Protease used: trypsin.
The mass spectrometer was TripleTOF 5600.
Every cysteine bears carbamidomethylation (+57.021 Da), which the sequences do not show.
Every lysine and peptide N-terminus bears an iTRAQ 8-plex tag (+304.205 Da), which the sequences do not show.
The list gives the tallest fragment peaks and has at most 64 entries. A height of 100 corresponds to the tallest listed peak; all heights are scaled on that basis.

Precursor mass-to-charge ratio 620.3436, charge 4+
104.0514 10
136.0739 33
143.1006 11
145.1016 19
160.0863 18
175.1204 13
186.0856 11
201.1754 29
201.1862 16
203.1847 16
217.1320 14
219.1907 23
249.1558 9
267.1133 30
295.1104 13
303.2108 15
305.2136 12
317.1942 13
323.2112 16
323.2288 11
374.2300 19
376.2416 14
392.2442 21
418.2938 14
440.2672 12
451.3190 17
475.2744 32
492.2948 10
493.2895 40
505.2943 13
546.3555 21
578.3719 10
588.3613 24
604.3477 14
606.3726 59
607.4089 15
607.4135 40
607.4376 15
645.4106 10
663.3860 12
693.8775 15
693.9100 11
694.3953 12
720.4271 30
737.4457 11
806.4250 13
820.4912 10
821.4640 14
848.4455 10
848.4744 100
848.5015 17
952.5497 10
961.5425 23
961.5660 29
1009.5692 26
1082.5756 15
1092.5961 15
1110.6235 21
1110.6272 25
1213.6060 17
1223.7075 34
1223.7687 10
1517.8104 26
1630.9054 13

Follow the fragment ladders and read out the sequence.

The precursor at m/z 620.3436 with charge 4+ has a neutral mass of 2477.345 Da.

y ladder, read from the C-terminal end, beginning with water plus a proton (19.018):
y1 175.1204: +156.1026 = R
y2 607.4135: +432.2931 = K(+304.21)
y? 952.5497: +345.1362 = unidentified residues
y? 1009.5692: +57.0195 = G
y? 1110.6235: +101.0543 = T
y? 1223.7075: +113.0840 = L/I
y? 1517.8104: +294.1029 = maybe F + M(+15.99), or M + Y; order not shown
y? 1630.9054: +113.0950 = L/I
MH+ minus the last y ion: 847.45 = unidentified residues

From a start of one proton (1.007), the b ions read from the N-terminal end:
b1 392.2442: +391.2369 = S with the terminal +304.21
b2 493.2895: +101.0453 = T
b3 606.3726: +113.0831 = L/I
b4 663.3860: +57.0134 = G
b5 720.4271: +57.0411 = G
b6 848.4744: +128.0473 = Q
b7 961.5660: +113.0916 = L/I
b8 1092.5961: +131.0301 = M

Joining the ladders at b 1092.5961 and y 1223.7075: 163.06 = Y

These steps get as far as STLGGQLMYLTG{345.1362}KR, leaving the gaps open. L is written for L/I.

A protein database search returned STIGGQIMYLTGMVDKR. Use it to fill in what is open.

345.1362: MVD, 345.136 by calculation
Total: 2477.360 Da calculated, 2477.345 Da from the precursor.

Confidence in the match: confident
Peak annotations: y1 175.1204, y2 607.4135, y5 952.5497, y6 1009.5692, y6++ 505.2943, y7 1110.6235, y8 1223.7075, y9++ 693.8775, y10 1517.8104, y11 1630.9054, b1 392.2442, b2 493.2895, b3 606.3726, b4 663.3860, b5 720.4271, b6 848.4744, b7 961.5660, b8 1092.5961, b2-H2O 475.2744, b3-H2O 588.3613, a3 578.3719, internal-GQ 186.0856, internal-MY-CO 267.1133, internal-MY 295.1104, immonium M 104.0514, immonium Y 136.0739, whole tag 305.2136